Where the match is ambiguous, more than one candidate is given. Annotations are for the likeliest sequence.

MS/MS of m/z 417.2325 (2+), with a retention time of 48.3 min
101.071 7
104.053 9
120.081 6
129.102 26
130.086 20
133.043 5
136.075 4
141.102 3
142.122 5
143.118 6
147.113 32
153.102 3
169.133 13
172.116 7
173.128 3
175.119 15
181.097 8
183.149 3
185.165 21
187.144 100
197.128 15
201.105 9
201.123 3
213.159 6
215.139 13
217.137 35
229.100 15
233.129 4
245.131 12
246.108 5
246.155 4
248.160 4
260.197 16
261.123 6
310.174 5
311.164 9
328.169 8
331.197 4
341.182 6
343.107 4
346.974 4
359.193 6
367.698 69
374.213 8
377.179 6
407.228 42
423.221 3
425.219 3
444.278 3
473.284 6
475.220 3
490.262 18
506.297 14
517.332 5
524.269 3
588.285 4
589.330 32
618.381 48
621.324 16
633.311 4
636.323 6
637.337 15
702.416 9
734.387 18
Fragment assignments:
M immonium 104.053
y1-H2O 129.102
y1-NH3 130.086
Y immonium 136.075
y1 147.113
a2 169.133
b2 197.128
y2 310.174
b3 328.169
y6++ 367.698
y3 407.228
internal-PMVP 425.219
y4 506.297
internal-PMVPY 588.285
y5 637.337
y6 734.387
Putative peptide: VPMVPYK
Estimated confidence: 99%
Mods: none | Elemental formula: C40H64N8O9S | Theoretical neutral mass: 832.4517 Da | Error: -1.5 ppm | Bonds covered: 6 of 6 | Precursor neutral mass: 832.450 Da

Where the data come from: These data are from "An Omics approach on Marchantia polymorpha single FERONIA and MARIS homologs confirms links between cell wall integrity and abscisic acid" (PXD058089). Derived from Marchantia polymorpha. Protease: trypsin. Peptides were fragmented with HCD and the spectra were recorded on Q Exactive Plus.